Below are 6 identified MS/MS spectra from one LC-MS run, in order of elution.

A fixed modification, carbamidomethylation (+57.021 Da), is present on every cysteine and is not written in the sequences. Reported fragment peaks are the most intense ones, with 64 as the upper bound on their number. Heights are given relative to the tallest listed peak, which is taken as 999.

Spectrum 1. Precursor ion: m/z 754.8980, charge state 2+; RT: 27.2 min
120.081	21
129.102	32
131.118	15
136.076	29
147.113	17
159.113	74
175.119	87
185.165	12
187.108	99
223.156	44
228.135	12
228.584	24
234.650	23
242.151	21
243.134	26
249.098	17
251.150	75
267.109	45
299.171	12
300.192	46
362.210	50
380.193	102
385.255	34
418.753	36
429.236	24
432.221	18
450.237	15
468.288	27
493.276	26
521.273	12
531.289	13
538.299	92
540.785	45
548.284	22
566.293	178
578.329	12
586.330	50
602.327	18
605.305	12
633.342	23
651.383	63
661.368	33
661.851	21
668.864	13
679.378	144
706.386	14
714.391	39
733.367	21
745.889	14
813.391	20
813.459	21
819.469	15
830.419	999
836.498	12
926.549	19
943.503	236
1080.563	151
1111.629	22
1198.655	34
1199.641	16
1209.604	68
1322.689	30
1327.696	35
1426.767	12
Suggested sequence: SVLEHLPMAVQER
Certainty: firm
Elemental formula: C65H109N19O20S; Mass error: -0.2 ppm; Share of listed intensity explained: 80%; Residues the ladder does not order: S1-V2, Q11-E12
Fragment matches: 159.11 (a2); 175.12 (y1); 187.11 (b2); 223.16 (internal HL-CO); 228.14 (internal VQ); 243.13 (internal LE); 249.10 (internal EH-H2O); 251.15 (internal HL); 267.11 (internal EH); 299.17 (internal AVQ); 300.19 (b3); 380.19 (internal LEH); 429.24 (b4); 432.22 (y3); 493.28 (internal LEHL); 531.29 (y4); 538.30 (a5); 540.79 (y9++); 548.28 (b5-H2O); 566.29 (b5); 602.33 (y5); 605.31 (y10++); 651.38 (a6); 661.37 (b6-H2O); 661.85 (y11++); 679.38 (b6); 733.37 (y6); 745.89 (precursor-H2O++); 813.39 (y7-NH3); 830.42 (y7); 943.50 (y8); 1080.56 (y9); 1209.60 (y10); 1322.69 (y11)

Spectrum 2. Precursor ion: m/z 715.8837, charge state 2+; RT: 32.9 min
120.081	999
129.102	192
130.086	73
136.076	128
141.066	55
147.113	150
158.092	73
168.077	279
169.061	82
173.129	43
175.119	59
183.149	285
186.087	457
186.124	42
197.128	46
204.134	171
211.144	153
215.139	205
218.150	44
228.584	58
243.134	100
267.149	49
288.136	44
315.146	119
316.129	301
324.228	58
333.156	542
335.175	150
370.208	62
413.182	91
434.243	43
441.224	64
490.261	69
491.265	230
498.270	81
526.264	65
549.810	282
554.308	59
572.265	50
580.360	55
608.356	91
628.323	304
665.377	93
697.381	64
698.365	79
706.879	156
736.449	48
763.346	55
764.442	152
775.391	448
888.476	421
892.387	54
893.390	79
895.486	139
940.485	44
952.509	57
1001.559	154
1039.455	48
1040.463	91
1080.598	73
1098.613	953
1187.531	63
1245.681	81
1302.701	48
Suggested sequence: QGFPIIFHGVMGK
Certainty: firm
Elemental formula: C68H103N17O15S; Mass error: -0.8 ppm; Share of listed intensity explained: 78%; Residues the ladder does not order: none
Fragment matches: 120.08 (F immonium); 129.10 (y1-H2O); 130.09 (y1-NH3); 147.11 (y1); 158.09 (a2); 168.08 (b2-H2O); 169.06 (b2-NH3); 183.15 (internal PI-CO); 186.09 (b2); 186.12 (y2-H2O); 204.13 (y2); 211.14 (internal PI); 288.14 (internal GVM); 315.15 (b3-H2O); 316.13 (b3-NH3); 324.23 (internal PII); 333.16 (b3); 335.18 (y3); 413.18 (b4-NH3); 434.24 (y4); 441.22 (internal FHGV); 490.26 (b9-H2O++); 491.27 (y5); 526.26 (b5-NH3); 549.81 (y10++); 608.36 (internal PIIFH); 628.32 (y6); 665.38 (internal PIIFHG); 706.88 (precursor-H2O++); 775.39 (y7); 888.48 (y8); 1001.56 (y9); 1098.61 (y10); 1245.68 (y11); 1302.70 (y12)

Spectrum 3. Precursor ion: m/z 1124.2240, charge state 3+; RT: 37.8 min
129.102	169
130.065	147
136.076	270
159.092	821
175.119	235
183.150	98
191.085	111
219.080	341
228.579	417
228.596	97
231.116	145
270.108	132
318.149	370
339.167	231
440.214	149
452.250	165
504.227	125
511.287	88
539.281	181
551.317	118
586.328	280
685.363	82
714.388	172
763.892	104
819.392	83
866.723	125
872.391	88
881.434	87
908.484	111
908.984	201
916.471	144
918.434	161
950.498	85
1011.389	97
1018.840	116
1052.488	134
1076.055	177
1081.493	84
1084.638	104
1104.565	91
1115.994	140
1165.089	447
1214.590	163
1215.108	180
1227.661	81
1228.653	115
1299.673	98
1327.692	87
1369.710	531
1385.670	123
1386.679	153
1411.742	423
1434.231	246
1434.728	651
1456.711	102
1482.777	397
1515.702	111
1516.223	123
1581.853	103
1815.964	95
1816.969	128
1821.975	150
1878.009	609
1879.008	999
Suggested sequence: SMVWPGDGLVPDTAEPHVAPSPTLPSTEDVIR
Certainty: good
Elemental formula: C149H232N38O49S; Mass error: -1.5 ppm; Share of listed intensity explained: 43%; Residues the ladder does not order: S1-M2, P5-D7, G8-V10, P11-E15, P16-H17, P20-S21, P22-L24, P25-I31
Fragment matches: 159.09 (W immonium); 175.12 (y1); 191.09 (a2); 219.08 (b2); 270.11 (internal PGD); 318.15 (b3); 440.21 (internal PGDGL); 504.23 (b4); 539.28 (internal PGDGLV); 908.48 (y17++); 908.98 (y17++ 13C); 916.47 (y8); 1165.09 (y22++); 1227.66 (y11); 1228.65 (y11 13C); 1299.67 (y25++); 1411.74 (y13); 1434.23 (y28++); 1434.73 (y28++ 13C); 1482.78 (y14); 1581.85 (y15); 1815.96 (y17); 1816.97 (y17 13C)

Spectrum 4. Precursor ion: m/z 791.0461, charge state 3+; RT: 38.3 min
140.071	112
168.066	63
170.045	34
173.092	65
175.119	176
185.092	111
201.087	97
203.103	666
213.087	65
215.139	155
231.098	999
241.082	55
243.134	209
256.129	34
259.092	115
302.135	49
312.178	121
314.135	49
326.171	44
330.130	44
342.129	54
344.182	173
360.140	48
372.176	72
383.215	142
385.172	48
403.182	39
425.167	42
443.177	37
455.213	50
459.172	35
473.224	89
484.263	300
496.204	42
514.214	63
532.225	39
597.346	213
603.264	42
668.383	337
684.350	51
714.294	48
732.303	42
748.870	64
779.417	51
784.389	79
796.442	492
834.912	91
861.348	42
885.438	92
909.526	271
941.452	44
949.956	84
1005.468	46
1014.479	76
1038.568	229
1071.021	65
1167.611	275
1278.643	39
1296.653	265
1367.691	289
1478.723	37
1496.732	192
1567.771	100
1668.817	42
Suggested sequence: TELEETTAEAEEEIQALTAHR
Certainty: firm
Elemental formula: C98H159N27O41; Mass error: -0.9 ppm; Share of listed intensity explained: 90%; Residues the ladder does not order: T1-E2
Fragment matches: 173.09 (internal TA); 175.12 (y1); 201.09 (internal AE); 203.10 (a2); 213.09 (b2-H2O); 215.14 (internal LT); 231.10 (b2); 241.08 (internal EE-H2O); 243.13 (internal EL); 259.09 (internal EE); 302.14 (internal TAE); 312.18 (y2); 326.17 (b3-H2O); 330.13 (internal EAE); 342.13 (internal EET-H2O); 344.18 (b3); 360.14 (internal EET); 372.18 (internal ELE); 383.22 (y3); 403.18 (internal ETTA); 455.21 (b4-H2O); 459.17 (internal EAEE); 473.22 (b4); 484.26 (y4); 597.35 (y5); 668.38 (y6); 684.35 (y12++); 748.87 (y13++); 779.42 (y7-NH3); 784.39 (y14++); 796.44 (y7); 834.91 (y15++); 885.44 (y16++); 909.53 (y8); 941.45 (y17-NH3++); 949.96 (y17++); 1005.47 (y18-H2O++); 1014.48 (y18++); 1038.57 (y9); 1071.02 (y19++); 1167.61 (y10); 1278.64 (y11-H2O); 1296.65 (y11); 1367.69 (y12); 1478.72 (y13-H2O); 1496.73 (y13); 1567.77 (y14); 1668.82 (y15)

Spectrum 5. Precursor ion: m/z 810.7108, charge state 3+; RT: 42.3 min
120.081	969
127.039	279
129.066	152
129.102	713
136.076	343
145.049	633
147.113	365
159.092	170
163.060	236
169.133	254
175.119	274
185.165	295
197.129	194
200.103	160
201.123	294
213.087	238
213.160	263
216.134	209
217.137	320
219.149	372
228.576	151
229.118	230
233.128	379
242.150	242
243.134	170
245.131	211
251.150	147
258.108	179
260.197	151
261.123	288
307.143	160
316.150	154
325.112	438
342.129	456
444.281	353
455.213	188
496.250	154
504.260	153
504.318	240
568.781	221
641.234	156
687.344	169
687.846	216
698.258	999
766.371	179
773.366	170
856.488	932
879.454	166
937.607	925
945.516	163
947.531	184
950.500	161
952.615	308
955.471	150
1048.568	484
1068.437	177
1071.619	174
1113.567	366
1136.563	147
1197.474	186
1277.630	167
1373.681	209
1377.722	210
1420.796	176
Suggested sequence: IDSLSEQISFLEEQLGSCSCK
Certainty: good
Elemental formula: C101H164N26O39S2; Mass error: +0.6 ppm; Share of listed intensity explained: 24%; Residues the ladder does not order: I1-D2, L4-Q7, I8-E12, E13-L15, S17-S19
Fragment matches: 120.08 (F immonium); 129.10 (y1-H2O); 147.11 (y1); 201.12 (a2); 229.12 (b2); 307.14 (y2); 316.15 (b3); 641.23 (y5); 698.26 (y6); 773.37 (b7); 955.47 (b9-H2O); 1068.44 (y9)
Likely also present: KLHEEEIQELQAQIQEQHVQIDVDVSKPDLTAALR, charge 5, m/z 811.03; its peaks: 175.12 (y1); 766.37 (b6); 856.49 (y8); 879.45 (b7); 1071.62 (y10); 1136.56 (b9)

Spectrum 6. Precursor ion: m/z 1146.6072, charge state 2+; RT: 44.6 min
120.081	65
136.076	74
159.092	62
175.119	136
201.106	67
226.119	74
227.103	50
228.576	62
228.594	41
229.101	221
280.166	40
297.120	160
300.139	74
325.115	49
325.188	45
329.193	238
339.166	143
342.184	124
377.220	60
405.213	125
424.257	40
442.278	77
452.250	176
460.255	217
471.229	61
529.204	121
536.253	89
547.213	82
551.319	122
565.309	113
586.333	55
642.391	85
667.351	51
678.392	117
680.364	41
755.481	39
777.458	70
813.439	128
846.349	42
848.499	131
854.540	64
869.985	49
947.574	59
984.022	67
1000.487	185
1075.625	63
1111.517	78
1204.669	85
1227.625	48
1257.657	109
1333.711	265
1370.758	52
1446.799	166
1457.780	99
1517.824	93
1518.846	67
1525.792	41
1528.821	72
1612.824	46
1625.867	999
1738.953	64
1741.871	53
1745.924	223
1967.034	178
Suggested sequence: EPVPMLPASLCQDVLSLLPGR
Certainty: firm
Elemental formula: C101H170N26O30S2; Mass error: -0.8 ppm; Share of listed intensity explained: 41%; Residues the ladder does not order: E1-P2, P4-M5, C11-D13, S16-L17, P19-G20
Fragment matches: 175.12 (y1); 227.10 (b2); 329.19 (y3); 342.18 (internal PML); 405.21 (b4-H2O); 442.28 (y4); 536.25 (b5-H2O); 642.39 (y6); 667.35 (b6); 755.48 (y7); 813.44 (y15++); 854.54 (y8); 869.99 (y16++); 984.02 (y18++); 1257.66 (y11); 1370.76 (y12); 1457.78 (y13); 1528.82 (y14); 1625.87 (y15); 1738.95 (y16); 1967.03 (y18)

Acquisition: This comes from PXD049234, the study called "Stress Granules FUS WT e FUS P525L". The origin of the sample is Homo sapiens. Conditions of this sample: material: stress granule immunoprecipitate; genotype: FUS P525L; treatment: anti-GFP pull-down (GFP-G3BP1); stress: sodium arsenite 0.5 mM. Proteins were digested with trypsin. Setup: Orbitrap Exploris 480, HCD.